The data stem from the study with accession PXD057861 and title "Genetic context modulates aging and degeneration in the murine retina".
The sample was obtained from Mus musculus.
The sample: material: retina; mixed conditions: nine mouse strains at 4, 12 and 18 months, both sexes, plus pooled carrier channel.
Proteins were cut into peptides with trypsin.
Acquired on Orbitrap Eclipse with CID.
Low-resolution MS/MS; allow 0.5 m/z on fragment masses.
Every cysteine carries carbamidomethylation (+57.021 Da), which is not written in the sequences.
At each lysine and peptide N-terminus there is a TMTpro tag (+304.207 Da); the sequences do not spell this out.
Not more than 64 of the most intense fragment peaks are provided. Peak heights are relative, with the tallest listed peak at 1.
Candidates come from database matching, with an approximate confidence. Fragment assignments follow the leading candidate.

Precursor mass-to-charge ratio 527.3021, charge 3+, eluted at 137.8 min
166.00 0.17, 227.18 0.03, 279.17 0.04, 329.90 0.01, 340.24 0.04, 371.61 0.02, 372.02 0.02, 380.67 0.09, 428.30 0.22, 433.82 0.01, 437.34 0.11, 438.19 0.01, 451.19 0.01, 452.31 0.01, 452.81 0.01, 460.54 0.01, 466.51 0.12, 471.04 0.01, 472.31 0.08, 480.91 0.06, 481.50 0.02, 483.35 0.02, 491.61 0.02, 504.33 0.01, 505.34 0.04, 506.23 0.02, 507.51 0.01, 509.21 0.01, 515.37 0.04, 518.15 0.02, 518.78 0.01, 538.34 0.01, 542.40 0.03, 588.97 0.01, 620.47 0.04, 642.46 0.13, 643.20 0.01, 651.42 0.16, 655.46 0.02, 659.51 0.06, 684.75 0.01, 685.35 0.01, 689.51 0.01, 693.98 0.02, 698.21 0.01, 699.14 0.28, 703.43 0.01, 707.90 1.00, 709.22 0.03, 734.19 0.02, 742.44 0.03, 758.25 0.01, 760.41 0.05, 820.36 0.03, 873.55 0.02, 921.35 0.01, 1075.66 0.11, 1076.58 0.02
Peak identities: 166.00: y1 +F | 279.17: y2 +L | 505.34: y4 +PE | 620.47: y5 +D | 820.36: y7 +LS | 659.51: b4 | 760.41: b5 +T | 380.67: b5^2 | 437.34: b6^2 +L | 480.91: b7^2 +S | 1075.66: b8 +D | 651.42: b10^2 +PE | 707.90: b11^2 +L | 742.44: b5-H2O | 428.30: b6-H2O^2 | 699.14: b11-H2O^2 | 642.46: b10-H2O^2 or b4-NH3 | 506.23: y4 M+1 | 1076.58: b8 M+1
Putative peptide: IVAATLSDPELF 90%
PTMs: only the fixed ones
Formula: C67[13C]7H119N13[15N]2O22
Calculated monoisotopic mass: 1578.8830 Da
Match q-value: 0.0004
Protein: Aspartate aminotransferase, cytoplasmic (Got1, P05201)
Position in protein: 306-317
Cleavage: one end was not made by the enzyme
Residues whose order the peaks leave open: I1-A4, P9-E10